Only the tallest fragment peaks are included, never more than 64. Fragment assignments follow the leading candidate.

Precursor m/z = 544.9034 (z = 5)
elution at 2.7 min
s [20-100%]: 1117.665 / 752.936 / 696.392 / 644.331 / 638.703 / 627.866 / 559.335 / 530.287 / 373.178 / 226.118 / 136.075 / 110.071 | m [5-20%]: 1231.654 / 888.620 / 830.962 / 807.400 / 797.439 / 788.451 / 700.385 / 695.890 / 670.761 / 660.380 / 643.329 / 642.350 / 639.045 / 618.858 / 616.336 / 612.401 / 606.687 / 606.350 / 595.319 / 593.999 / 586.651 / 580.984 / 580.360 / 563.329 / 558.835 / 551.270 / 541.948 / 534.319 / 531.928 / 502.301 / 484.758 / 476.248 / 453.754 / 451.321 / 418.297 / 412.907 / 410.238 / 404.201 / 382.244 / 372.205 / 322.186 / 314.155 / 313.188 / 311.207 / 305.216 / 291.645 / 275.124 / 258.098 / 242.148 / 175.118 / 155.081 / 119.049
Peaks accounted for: [(175.118, "y1 +R"), (1117.665, "y7"), (559.335, "y7^2"), (627.866, "y8^2 +H"), (696.392, "y9^2 +H"), (752.936, "y10^2 +I"), (502.301, "y10^3"), (788.451, "y11^2 +A"), (606.350, "y14^3 +GAI"), (638.703, "y15^3 +P"), (530.287, "b2 +(tmtpro)-D(-h2o)Q"), (644.331, "b3 +N"), (807.400, "b4 +Y"), (618.858, "y8-18^2"), (616.336, "a3"), (155.081, "internal PG"), (226.118, "internal PGA"), (242.148, "internal GAI"), (275.124, "internal HH"), (313.188, "internal GAIA"), (322.186, "internal AIH"), (410.238, "internal PGAIA"), (110.071, "immonium H"), (136.075, "immonium Y"), (305.216, "intact tag"), (606.687, "y14^3 iso1")]
Putative peptide: (tmtpro)-D(-h2o)QNYPGAIAIHHPNVAEK(tmtpro)R
Probability correct: 0.90
Mods: a TMTpro tag on the N-terminus, dehydration on D1 and a TMTpro tag on K18 | Matched intensity: 64% | Protein match: Protease 1 (P15636) | Location: 343-361 | Organism: Achromobacter lyticus | Order taken from the database: D1-Q2, G6-I8, P13-K18

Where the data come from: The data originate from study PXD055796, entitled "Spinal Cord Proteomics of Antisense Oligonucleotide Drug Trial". The sample comes from Homo sapiens. Proteolysis: trypsin. Acquisition details: instrument Orbitrap Astral, fragmentation HCD.